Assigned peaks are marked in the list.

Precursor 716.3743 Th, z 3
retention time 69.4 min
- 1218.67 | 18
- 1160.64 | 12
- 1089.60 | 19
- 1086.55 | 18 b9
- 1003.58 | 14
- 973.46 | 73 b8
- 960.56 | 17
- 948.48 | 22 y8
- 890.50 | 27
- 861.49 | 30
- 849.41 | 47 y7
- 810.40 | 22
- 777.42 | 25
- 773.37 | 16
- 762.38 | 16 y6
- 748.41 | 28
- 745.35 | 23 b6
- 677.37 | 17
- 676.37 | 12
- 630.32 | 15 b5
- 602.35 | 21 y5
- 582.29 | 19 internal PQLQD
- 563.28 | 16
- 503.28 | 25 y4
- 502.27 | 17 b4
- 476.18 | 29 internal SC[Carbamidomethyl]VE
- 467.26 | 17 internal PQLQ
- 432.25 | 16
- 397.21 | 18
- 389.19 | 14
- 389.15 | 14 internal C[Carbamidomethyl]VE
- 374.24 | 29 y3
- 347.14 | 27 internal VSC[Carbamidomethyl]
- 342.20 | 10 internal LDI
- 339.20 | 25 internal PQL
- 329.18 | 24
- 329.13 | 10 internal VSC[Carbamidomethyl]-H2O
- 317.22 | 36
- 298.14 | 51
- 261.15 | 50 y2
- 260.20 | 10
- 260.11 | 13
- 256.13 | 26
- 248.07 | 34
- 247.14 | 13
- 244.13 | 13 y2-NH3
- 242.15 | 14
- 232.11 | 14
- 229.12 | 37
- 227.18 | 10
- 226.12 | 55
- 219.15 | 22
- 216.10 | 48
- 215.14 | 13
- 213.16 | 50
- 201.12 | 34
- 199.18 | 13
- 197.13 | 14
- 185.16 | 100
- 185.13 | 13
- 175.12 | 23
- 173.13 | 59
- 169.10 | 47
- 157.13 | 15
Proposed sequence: YPQLQDLDILVSC[Carbamidomethyl]VEINK
P(correct): 99%
Close rivals: none in contention
PTMs: carbamidomethylation on C13 | Molecular formula: C95H155N23O31S | Calculated mass: 2146.0980 Da | Error: +1.4 ppm | Intensity explained: 32% | Order not fixed by the main ion series: Y1-L4, L7-D8, N17-K18
Probably mixed in: ATPAEVLANAFGLR, charge 2, m/z 715.39; its peaks: 175.12 y1 | 677.37 y6 | 748.41 y7 | 861.49 y8 | 960.56 y9 | 1089.60 y10 | 1160.64 y11

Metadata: Protease: trypsin. Peptide fragmentation: HCD.